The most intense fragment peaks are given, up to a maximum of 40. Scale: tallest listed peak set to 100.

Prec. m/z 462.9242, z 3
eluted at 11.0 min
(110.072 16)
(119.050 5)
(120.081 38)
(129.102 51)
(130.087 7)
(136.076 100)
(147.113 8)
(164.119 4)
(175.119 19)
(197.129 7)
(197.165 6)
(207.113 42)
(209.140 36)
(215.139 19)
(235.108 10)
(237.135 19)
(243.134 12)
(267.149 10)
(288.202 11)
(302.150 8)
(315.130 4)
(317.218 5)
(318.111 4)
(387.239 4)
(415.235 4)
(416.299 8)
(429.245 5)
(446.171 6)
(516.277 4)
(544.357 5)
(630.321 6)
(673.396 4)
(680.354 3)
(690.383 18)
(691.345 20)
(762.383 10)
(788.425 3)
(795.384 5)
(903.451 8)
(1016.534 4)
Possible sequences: no reliable match

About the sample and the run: Digestion of the proteins employed trypsin. Mass spectrometer used: Q Exactive.